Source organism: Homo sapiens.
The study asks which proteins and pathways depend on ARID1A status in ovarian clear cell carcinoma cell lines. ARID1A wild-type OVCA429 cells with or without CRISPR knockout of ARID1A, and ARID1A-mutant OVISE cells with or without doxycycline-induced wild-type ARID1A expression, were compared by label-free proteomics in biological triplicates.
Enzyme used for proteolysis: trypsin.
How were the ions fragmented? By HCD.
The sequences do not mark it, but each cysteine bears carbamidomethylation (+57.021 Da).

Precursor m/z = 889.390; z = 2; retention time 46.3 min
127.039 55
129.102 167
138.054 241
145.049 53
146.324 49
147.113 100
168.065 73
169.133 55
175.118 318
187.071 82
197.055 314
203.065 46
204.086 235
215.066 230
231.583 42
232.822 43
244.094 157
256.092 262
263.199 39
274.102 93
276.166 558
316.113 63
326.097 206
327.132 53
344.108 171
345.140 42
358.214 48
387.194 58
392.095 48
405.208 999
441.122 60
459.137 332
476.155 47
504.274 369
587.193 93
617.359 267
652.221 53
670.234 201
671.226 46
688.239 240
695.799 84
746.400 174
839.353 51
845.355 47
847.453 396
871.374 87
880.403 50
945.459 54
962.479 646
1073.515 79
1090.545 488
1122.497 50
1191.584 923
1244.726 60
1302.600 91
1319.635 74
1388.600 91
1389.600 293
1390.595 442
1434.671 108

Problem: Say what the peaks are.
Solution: 175.118: y(1) +R; 276.166: y(2) +T; 405.208: y(3) +E; 504.274: y(4) +V; 617.359: y(5) +L; 746.400: y(6) +E; 847.453: y(7) +T; 962.479: y(8) +D; 1090.545: y(9) +Q; 1191.584: y(10) +T; 1319.635: y(11) +Q; 1434.671: y(12) +D; 215.066: b(2) +(ac)-DG; 344.108: b(3) +E; 459.137: b(4) +D; 587.193: b(5) +Q; 688.239: b(6) +T; 387.194: y(3)-18; 945.459: y(8)-17; 1073.515: y(9)-17; 1302.600: y(11)-17; 197.055: b(2)-18; 326.097: b(3)-18; 441.122: b(4)-18; 670.234: b(6)-18; 187.071: a(2); 316.113: a(3); 244.094: internal-DQ; 327.132: internal-DQT-18; 345.140: internal-DQT

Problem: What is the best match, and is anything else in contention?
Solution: (ac)-DGEDQTQDTELVETR, 99%

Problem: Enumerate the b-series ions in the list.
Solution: b2, b3, b4, b5 and b6.

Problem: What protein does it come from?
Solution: HLA class I histocompatibility antigen, A alpha chain (HLA-A, P04439), residues 244 to 258 (not unique: other genes encoding it, 3).

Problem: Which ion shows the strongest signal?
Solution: m/z 405.208 = y(3); the last 3 residues (ETR), charge 1+.